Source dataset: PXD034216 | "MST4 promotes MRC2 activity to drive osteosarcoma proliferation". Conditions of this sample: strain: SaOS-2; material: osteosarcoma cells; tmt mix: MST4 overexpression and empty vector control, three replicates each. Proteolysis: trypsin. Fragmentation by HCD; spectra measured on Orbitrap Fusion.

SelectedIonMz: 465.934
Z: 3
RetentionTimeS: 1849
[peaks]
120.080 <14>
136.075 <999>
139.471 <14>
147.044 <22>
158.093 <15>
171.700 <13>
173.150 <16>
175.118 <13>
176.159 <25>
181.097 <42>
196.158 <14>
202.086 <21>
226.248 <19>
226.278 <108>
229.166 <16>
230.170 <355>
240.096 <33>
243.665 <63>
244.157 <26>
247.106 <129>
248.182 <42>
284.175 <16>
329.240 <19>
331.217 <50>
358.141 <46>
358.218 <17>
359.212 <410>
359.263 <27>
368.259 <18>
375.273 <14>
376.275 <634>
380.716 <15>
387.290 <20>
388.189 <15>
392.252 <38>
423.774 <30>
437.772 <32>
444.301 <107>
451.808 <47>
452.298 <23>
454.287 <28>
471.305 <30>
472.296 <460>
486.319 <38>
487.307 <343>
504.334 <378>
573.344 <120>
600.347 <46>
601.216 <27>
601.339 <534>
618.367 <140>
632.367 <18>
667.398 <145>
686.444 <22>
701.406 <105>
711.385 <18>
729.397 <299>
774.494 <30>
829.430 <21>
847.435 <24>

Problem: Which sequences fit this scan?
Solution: (+229.16)-ELEQYQK(+229.16)
Probability correct: 98%

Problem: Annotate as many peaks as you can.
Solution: imm(Y) (136.075); y1 (376.275); b3 (601.339); b2 (472.296); b1 (359.212); y2 (504.334); tag ion (230.170); y2-17 (487.307); b4 (729.397); y3 (667.398); a3 (573.344); a2 (444.301); a4 (701.406); a1 (331.217); b2-18 (454.287); y2-17^2 (244.157); b4-18 (711.385)

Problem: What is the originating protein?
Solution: High mobility group protein 20A (HMG20A, Q9NP66), residues 166 to 172.

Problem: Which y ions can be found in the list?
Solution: y1, y2 and y3.